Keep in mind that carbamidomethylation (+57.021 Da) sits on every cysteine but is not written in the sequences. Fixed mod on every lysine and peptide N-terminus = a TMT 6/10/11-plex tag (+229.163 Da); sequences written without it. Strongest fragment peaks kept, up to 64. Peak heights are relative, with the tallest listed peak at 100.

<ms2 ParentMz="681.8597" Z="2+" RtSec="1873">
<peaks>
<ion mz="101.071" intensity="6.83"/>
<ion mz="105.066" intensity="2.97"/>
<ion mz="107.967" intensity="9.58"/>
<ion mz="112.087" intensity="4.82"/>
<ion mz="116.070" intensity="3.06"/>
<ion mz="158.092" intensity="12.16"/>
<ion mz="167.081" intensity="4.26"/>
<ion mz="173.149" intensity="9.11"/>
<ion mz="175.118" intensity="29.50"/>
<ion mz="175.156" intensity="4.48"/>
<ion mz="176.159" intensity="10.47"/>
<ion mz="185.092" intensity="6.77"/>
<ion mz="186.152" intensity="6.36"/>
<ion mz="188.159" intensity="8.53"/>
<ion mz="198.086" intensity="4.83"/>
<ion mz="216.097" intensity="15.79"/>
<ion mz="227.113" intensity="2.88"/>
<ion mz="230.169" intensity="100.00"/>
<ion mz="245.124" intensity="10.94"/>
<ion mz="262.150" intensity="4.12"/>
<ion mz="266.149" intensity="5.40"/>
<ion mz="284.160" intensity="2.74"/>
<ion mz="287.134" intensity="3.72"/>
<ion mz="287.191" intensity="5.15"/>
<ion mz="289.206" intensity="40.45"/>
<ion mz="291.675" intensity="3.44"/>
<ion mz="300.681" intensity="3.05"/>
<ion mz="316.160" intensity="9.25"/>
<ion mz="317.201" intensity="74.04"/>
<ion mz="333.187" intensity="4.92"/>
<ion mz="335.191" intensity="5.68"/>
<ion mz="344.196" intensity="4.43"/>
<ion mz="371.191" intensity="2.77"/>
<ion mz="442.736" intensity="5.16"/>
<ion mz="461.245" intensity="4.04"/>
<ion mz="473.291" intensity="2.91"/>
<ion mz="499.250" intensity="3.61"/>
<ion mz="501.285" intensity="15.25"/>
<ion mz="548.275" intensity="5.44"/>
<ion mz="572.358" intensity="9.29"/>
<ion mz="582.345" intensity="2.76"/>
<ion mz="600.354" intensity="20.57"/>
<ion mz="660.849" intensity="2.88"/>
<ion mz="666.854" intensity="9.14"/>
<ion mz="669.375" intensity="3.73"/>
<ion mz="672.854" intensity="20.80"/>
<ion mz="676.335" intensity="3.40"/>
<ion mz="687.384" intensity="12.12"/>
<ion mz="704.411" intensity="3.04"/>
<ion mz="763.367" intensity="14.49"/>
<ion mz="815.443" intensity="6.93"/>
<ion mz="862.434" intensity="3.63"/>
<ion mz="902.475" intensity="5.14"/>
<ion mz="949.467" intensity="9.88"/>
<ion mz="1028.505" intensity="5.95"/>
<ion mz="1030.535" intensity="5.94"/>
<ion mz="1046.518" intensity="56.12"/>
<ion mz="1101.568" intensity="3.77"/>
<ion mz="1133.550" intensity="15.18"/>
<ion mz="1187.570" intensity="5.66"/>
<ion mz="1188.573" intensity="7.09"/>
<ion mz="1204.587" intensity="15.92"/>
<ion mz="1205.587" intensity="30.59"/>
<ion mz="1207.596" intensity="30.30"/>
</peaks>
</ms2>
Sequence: SPSVSQSQASR
How sure: 99%
Modified residues: only the fixed ones | Explained intensity: 73% | Backbone bonds with an ion: 10 of 10 | Source protein: Activity-dependent neuroprotector homeobox protein (Adnp, Q9Z103) | Location: 408-418 | Protein's organism: Mus musculus | Measured neutral mass: 1361.705 Da | Order taken from the database: none
Assignments: immonium Q = 101.07, immonium R-NH3 = 112.09, y1-NH3 = 158.09, int PS-H2O = 167.08, y1 = 175.12, int PS = 185.09, int SQ-H2O = 198.09, int SQ = 216.10, intact tag = 230.17, y2-NH3 = 245.12, y2 = 262.15, int PSV-H2O = 266.15, int PSV = 284.16, int SQA = 287.13, a1 = 289.21, y3-NH3 = 316.16, b1 = 317.20, y3 = 333.19, int PSVS = 371.19, y4 = 461.25, a3 = 473.29, int PSVSQ = 499.25, b3 = 501.29, y5 = 548.28, a4 = 572.36, b4-H2O = 582.35, b4 = 600.35, b5-H2O = 669.38, precursor-H2O++ = 672.85, y6 = 676.34, b5 = 687.38, y7 = 763.37, b6 = 815.44, y8 = 862.43, b7 = 902.48, y9 = 949.47, y10-H2O = 1028.51, b8 = 1030.54, y10 = 1046.52, b9 = 1101.57

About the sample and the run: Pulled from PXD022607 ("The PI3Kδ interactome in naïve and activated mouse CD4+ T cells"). organism=Mus musculus. enzyme=trypsin. How were the spectra acquired? On Q Exactive Plus, using HCD.